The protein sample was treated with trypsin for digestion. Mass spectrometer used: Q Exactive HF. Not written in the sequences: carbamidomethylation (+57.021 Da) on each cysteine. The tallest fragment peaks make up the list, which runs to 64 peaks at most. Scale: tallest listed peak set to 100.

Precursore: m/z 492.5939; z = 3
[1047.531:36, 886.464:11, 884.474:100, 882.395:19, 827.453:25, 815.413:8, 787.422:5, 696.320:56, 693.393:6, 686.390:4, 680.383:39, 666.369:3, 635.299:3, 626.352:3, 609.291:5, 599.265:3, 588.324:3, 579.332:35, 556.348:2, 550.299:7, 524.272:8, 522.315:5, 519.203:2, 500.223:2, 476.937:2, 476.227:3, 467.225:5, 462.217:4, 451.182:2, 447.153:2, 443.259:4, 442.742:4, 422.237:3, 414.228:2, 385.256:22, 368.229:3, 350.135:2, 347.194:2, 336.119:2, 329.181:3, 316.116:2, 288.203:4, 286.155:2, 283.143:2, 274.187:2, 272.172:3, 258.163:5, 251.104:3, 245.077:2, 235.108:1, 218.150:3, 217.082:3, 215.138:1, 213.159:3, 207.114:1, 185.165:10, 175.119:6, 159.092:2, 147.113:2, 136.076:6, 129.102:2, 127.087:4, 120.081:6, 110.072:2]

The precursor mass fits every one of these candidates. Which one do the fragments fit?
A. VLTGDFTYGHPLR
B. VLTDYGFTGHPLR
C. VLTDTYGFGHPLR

Answer: B (VLTDYGFTGHPLR).

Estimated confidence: firm
Peak labels: {"175.119": "y1", "288.203": "y2", "385.256": "y3", "522.315": "y4", "579.332": "y5", "680.383": "y6", "827.453": "y7", "414.228": "y7++", "884.474": "y8", "442.742": "y8++", "1047.531": "y9", "524.272": "y9++", "213.159": "b2", "368.229": "y3-NH3", "185.165": "a2", "215.138": "int LT", "217.082": "int TD", "336.119": "int DYG", "110.072": "immonium H", "120.081": "immonium F", "136.076": "immonium Y"}
Probable co-eluting peptide: VWSFDEAK [z=2] - y1 147.113, y2 218.150, b2 286.155, y3 347.194, y4 462.217, y5 609.291, y6 696.320, y7 882.395